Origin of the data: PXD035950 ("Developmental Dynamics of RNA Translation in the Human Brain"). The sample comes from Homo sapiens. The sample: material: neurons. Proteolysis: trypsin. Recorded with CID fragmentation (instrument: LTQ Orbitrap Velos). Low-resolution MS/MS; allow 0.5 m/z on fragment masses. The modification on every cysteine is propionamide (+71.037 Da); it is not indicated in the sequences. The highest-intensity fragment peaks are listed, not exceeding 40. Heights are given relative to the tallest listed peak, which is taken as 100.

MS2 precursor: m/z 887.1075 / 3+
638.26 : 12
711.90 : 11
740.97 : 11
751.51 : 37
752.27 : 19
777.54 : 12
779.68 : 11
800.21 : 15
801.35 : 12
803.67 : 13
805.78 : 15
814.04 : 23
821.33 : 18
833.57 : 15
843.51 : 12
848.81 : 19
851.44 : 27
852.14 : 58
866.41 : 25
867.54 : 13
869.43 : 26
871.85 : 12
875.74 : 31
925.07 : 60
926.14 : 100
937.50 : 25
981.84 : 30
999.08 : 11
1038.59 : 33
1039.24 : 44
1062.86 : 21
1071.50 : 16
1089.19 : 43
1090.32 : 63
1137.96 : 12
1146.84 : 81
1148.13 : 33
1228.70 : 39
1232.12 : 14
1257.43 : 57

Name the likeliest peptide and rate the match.
FGYDTNLFTVVQGEM(ox)RVPEEALK (99%)

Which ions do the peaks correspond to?
638.26 [y11²⁺], 751.51 [y13²⁺], 777.54 [b14-H2O²⁺], 925.07 [y16²⁺], 981.84 [y17²⁺], 1038.59 [y18²⁺], 1071.50 [y9-NH3], 1089.19 [y19²⁺], 1146.84 [y20²⁺], 1257.43 [b22²⁺ or b11]

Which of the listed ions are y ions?
y11, y13, y16, y17, y18, y19 and y20.

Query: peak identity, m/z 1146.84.
m/z 1146.84 is labelled y20²⁺, which refers to the last 20 residues (DTNLFTVVQGEMRVPEEALK), charge 2+.

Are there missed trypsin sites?
Number missed: 1, directly after R16.

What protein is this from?
Centrosomal protein of 170 kDa (CEP170, Q5SW79), residues 89 to 111.